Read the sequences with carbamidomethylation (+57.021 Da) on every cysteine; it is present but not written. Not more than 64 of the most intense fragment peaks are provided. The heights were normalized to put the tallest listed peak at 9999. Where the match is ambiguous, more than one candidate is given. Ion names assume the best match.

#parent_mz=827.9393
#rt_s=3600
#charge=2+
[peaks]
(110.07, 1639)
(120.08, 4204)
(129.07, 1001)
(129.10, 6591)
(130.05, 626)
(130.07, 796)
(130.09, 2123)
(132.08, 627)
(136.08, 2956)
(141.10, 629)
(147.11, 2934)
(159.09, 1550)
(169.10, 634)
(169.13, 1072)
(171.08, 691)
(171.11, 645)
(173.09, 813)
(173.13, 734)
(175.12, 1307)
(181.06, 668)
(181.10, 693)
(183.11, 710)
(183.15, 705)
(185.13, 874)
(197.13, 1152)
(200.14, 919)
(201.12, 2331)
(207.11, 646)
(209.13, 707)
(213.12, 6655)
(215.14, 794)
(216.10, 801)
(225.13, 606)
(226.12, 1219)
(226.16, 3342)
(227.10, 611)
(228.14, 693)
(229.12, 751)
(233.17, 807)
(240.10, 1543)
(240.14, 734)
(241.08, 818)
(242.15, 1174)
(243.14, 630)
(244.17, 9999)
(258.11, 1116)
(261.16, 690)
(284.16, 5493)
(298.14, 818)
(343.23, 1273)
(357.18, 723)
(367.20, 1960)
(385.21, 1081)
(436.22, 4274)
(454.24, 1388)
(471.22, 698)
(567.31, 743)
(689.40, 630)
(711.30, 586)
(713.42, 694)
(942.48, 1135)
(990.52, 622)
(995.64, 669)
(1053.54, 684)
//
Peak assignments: 244.17 y2; 213.12 b2; 129.10 y1-H2O; 284.16 b3; 226.16 y2-H2O; 147.11 y1; 130.09 y1-NH3; 367.20 b4-H2O; 454.24 b5-H2O; 343.23 y3; 385.21 b4; 185.13 a2; 567.31 b6-H2O; 357.18 int. DLQ; 471.22 int. LQND; 713.42 y6; 1053.54 y9-NH3
Peptide candidates:
- [+42.0106]-GLATSLQNDLQEVPK (99%)
Elemental formula: C71H119N19O26 | Calculated mass: 1653.8574 Da | Precursor mass error: +4.0 ppm | Matched intensity: 48% | Bond coverage: 7 of 14 | Protein: Spartin (SPART, Q8N0X7) | Position in protein: 98-112 | Taxon: Homo sapiens | Precursor neutral mass: 1653.864 Da | Residues the ladder does not order: G1-L2, S5-D9, L10-E12

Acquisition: The sample analysed here came from Homo sapiens. The sample was digested using trypsin. Method used for fragmentation: HCD.